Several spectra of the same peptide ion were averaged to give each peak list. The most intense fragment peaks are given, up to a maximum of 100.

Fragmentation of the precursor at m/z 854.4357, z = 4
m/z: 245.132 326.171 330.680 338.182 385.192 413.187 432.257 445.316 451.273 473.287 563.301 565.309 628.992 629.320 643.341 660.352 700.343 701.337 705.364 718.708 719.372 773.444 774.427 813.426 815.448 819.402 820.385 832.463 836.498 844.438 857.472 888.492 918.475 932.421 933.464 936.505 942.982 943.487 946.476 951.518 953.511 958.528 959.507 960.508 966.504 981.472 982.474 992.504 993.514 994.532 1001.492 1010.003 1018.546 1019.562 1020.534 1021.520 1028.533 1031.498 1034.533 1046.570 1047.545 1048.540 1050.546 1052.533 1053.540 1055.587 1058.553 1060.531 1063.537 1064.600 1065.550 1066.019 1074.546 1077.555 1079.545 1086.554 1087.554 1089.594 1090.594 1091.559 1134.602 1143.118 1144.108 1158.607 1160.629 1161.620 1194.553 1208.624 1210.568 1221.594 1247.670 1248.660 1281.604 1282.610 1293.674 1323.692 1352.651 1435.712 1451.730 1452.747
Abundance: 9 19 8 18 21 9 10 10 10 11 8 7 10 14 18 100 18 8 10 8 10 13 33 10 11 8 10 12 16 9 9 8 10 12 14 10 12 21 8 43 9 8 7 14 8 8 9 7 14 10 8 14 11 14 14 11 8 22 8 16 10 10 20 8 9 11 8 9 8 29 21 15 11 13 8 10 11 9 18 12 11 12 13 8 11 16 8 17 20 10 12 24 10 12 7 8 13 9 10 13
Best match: SGNPLDSVTQMGAQVSHGQLETILN(deam)YIDIGKK (60%)
Peak assignments:
445.316	y4
836.498	y7
951.518	y8
981.472	b10-H2O
982.474	b10-H2O 13C
1020.534	y28 3+
1064.600	y9
1134.602	y21-NH3 2+
1143.118	y21 2+

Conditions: Source species: Escherichia coli. Precursor fragmentation: HCD.